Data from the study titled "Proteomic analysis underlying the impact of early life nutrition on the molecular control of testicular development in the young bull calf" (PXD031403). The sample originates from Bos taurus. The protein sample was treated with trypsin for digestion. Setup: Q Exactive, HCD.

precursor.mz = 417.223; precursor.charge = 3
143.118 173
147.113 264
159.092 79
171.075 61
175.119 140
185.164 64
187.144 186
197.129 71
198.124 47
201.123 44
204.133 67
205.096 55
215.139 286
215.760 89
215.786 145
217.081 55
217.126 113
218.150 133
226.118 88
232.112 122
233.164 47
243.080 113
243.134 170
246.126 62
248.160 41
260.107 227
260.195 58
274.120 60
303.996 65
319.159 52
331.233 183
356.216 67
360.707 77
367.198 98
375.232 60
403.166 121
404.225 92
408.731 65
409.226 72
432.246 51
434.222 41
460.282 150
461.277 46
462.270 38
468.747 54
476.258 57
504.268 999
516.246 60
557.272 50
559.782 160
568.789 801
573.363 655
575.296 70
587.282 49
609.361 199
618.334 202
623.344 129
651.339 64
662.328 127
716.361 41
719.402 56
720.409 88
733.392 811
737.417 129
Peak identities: y1 +R = 175.119 | y3 +SL = 375.232 | y4 +E = 504.268 | y5 +F = 651.339 | y6 2+ +R = 404.225 | y7 2+ +E = 468.747 | y9 2+ +EA = 568.789 | b2 +LE = 243.134 | y9-H2O 2+ = 559.782 | a2 = 215.139
Peptide candidates:
* LEAERFESLR: 0.99
PTMs: none; Elemental formula: C54H88N16O18; Matched intensity: 31%; Backbone bonds with an ion: 8 of 9; Protein: Serine--tRNA ligase, cytoplasmic (SARS1, Q9GMB8); Position in protein: 124-133; Species: Bos taurus; Residues whose order the peaks leave open: S8-L9